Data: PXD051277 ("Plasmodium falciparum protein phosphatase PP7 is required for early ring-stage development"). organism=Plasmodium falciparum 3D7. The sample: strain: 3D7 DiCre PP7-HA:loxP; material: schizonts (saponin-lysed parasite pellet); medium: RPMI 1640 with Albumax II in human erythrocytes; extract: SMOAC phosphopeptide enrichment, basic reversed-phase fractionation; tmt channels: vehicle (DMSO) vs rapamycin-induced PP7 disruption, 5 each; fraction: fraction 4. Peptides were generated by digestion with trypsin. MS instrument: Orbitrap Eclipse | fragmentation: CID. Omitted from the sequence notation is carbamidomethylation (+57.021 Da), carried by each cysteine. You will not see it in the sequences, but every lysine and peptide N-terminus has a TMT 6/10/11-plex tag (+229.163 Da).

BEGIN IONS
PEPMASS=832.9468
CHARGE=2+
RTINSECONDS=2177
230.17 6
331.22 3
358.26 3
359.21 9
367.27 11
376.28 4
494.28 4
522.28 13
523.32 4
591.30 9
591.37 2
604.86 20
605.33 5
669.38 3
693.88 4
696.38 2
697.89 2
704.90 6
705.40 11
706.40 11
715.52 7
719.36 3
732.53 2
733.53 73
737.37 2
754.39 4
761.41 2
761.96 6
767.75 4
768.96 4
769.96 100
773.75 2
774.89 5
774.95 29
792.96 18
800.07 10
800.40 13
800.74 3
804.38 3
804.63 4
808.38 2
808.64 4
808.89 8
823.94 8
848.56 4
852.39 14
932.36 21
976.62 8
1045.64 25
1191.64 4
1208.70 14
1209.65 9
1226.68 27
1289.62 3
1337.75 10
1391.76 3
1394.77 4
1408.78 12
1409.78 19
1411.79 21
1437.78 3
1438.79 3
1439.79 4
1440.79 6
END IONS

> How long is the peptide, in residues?
Residues: 7.

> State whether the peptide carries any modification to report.
Yes. Modification entry: phosphorylation on S3.

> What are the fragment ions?
- 376.28: y(1) +K
- 733.53: y(2) +K
- 848.56: y(3) +D
- 976.62: y(4) +Q
- 359.21: b(1) +E
- 522.28: b(2) +Y
- 932.36: b(5) +S[Phospho]QD
- 1289.62: b(6) +K
- 358.26: y(1)-H2O
- 715.52: y(2)-H2O
- 1045.64: y(5)-H3PO4
- 523.32: y(5)-H3PO4++
- 1208.70: y(6)-H3PO4
- 604.86: y(6)-H3PO4++
- 591.30: b(3)-H3PO4
- 719.36: b(4)-H3PO4
- 1191.64: b(6)-H3PO4
- 331.22: a(1)
- 494.28: a(2)
- 823.94: prec-H2O++
- 230.17: whole tag

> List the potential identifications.
EYS[Phospho]QDKK
Probability correct: 99%